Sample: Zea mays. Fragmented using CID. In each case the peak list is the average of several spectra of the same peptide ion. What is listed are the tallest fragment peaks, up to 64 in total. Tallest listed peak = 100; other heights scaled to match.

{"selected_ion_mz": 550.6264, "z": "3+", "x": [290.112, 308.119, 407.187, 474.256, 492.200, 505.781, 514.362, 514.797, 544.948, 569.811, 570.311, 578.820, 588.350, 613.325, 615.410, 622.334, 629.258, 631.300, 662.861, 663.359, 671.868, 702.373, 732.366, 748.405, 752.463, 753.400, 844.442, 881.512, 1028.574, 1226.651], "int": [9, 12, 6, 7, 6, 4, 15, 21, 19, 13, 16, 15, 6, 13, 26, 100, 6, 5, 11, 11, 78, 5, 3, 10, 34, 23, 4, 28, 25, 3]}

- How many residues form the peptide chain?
  Residue count: 14.

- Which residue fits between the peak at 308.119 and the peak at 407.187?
  The difference is 99.068, which corresponds to valine (V), residue mass 99.068.

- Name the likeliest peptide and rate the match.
  1. GSYVSQFEHTILLR: secure, 99%

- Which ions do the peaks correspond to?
  290.112 -> b3-H2O; 308.119 -> b3; 407.187 -> b4; 492.200 -> internal-SQFE; 505.781 -> y8-H2O^2; 514.362 -> y4; 514.797 -> y8^2; 544.948 -> parent-NH3^3; 569.811 -> y9-H2O^2; 570.311 -> y9-NH3^2; 578.820 -> y9^2; 613.325 -> y10-H2O^2; 615.410 -> y5; 622.334 -> y10^2; 662.861 -> y11-H2O^2; 663.359 -> y11-NH3^2; 671.868 -> y11^2; 752.463 -> y6; 753.400 -> y12^2; 881.512 -> y7; 1028.574 -> y8

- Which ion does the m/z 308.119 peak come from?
  That's b3 at m/z 308.119, in other words the first 3 residues (GSY), charge 1+.

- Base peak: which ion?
  What appears at m/z 622.334 is y10^2, namely the last 10 residues (SQFEHTILLR), charge 2+.

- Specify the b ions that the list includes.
  b3 and b4.

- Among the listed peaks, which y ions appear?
  y4, y5, y6, y7, y8, y9, y10, y11 and y12.